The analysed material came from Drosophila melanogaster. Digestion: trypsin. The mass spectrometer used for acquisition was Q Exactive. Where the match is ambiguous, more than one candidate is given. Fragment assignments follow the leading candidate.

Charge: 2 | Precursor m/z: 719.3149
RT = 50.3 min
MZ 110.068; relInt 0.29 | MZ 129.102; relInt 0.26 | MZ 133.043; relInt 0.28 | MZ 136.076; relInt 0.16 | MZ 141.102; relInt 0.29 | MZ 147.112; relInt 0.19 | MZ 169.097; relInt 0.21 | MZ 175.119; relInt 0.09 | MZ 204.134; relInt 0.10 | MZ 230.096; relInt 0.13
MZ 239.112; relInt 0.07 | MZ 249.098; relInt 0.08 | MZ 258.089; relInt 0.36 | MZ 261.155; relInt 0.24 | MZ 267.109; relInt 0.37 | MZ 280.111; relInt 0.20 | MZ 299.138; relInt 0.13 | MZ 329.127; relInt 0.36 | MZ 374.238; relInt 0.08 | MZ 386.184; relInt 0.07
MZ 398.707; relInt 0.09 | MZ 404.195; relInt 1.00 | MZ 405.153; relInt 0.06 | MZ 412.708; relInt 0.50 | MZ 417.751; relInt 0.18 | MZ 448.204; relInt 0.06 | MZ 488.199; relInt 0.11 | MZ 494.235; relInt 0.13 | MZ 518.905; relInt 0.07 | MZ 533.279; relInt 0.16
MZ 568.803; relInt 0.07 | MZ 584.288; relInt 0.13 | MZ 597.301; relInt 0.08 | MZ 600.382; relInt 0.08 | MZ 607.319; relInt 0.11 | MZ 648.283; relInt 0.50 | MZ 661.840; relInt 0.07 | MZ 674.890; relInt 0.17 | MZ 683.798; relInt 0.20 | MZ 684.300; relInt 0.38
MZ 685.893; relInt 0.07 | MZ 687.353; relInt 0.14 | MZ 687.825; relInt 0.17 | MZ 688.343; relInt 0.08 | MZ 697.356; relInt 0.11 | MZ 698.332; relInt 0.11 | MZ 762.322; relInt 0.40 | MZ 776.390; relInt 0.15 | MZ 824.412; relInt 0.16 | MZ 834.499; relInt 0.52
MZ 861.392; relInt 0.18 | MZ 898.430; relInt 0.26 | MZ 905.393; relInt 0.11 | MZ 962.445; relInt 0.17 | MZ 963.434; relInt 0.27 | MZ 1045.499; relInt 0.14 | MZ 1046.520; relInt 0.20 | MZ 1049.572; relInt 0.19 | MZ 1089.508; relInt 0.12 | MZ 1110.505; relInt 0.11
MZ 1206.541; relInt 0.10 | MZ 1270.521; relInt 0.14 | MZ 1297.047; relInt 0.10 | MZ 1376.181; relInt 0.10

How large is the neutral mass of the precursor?
The value is 1436.615 Da, the product of (m/z − 1.00728) and 2.

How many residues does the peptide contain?
Its length is 12 residues.

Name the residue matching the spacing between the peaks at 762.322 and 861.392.
The residue mass of valine (V) is 99.068, which matches the gap of 99.070.

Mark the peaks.
147.112 [y1]; 404.195 [y3]; 648.283 [y5]; 762.322 [y6]; 861.392 [y7]; 962.445 [y8]; 683.798 [y11 2+]; 169.097 [b2]; 329.127 [b3]; 129.102 [y1-H2O]; 386.184 [y3-H2O]; 584.288 [y5-CH4SO]; 698.332 [y6-CH4SO]; 141.102 [a2]; 133.043 [imm C(cam)]

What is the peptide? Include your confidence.
1. APC[Carbamidomethyl]FTVNPM[Oxidation]PC[Carbamidomethyl]K, fairly confident

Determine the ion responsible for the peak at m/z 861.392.
m/z 861.392 represents y7, namely the last 7 residues (VNPMPCK), charge 1+.

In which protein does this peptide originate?
GH02210p (CG12860, Q6NNX6), residues 239 to 250 (shared; other genes: 1).

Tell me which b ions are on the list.
b2 and b3.